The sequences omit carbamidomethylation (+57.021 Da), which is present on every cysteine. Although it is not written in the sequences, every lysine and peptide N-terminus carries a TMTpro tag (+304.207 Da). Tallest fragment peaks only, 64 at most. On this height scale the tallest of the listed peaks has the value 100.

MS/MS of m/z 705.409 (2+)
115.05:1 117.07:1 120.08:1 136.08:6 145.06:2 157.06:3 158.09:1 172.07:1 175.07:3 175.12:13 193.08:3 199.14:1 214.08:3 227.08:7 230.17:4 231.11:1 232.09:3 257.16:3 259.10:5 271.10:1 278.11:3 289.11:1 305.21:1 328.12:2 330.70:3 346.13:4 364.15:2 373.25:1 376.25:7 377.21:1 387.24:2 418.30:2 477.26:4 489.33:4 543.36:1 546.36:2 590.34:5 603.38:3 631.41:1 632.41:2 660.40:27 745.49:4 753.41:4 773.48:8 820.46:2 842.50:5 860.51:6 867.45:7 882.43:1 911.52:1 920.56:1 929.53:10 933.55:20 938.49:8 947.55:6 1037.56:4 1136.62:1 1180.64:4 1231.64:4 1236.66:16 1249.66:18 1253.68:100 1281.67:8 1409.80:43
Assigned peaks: y1 +R 175.12 | y3 +VV 373.25 | y5 +AV 543.36 | y7 +YN 820.46 | y8 +I 933.55 | b2 +GD 477.26 | b3 +I 590.34 | b4 +Y 753.41 | b5 +N 867.45 | b6 +A 938.49 | b7 +V 1037.56 | b8 +V 1136.62 | y1-NH3 158.09 | y2-NH3 257.16 | parent 1409.80 | immonium Y 136.08 | tag ion 305.21
First choice: GDIYNAVVVR
Confidence: confident
Modified residues: only the fixed ones | Chemical formula: C57[13C]7H105N15[15N]2O18 | Explained intensity: 30% | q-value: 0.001 | Precursor neutral mass: 1408.803 Da | Order not shown by the fragments: G1-D2

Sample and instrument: Cleaved with trypsin. Recorded on Orbitrap Exploris 480. The software merged each recognised isotope cluster into one peak at charge 1.